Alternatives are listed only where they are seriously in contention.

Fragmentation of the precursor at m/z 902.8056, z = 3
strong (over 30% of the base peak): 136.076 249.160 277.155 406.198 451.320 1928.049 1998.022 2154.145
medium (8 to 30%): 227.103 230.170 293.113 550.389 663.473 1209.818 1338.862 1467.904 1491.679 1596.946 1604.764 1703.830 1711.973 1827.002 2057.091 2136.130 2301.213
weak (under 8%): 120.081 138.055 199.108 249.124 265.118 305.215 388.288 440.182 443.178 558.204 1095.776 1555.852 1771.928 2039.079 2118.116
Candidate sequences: {"IYEFPETDDEEENK[TMTpro]LVK[TMTpro]": "confident"}
Modified residues: a TMTpro tag on K14 and a TMTpro tag on K17
Formula: C109[13C]14H190N22[15N]4O41
Monoisotopic mass: 2705.3933 Da
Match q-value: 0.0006
Measured neutral mass: 2705.395 Da
Peak annotations: 451.320 y1, 550.389 y2, 663.473 y3, 1095.776 y4, 1209.818 y5, 1338.862 y6, 1467.904 y7, 1596.946 y8, 1711.973 y9, 1827.002 y10, 1928.049 y11, 2057.091 y12, 2154.145 y13, 2301.213 y14, 277.155 b2, 406.198 b3, 2039.079 y12-H2O, 2136.130 y13-H2O, 249.160 a2, 199.108 internal PE-CO, 227.103 internal PE, 265.118 internal YE-CO, 293.113 internal YE, 440.182 internal YEF, 443.178 internal PETD, 558.204 internal PETDD, 120.081 immonium F, 136.076 immonium Y, 305.215 tag ion

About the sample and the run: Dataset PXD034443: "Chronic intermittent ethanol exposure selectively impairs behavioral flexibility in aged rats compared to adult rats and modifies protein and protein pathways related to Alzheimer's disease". The sample comes from Rattus norvegicus. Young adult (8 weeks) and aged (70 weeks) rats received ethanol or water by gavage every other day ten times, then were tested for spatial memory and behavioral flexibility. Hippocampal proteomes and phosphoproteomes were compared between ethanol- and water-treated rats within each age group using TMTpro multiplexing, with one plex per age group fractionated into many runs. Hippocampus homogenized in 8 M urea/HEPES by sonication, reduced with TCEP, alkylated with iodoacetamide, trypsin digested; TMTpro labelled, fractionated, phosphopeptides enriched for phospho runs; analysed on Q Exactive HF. Recorded for this sample: material: hippocampus; time: young adult (8 weeks old at start); tmt mix: ethanol gavage and water gavage rats; fraction: 13. The digesting enzyme was trypsin. Spectrometer: Q Exactive HF.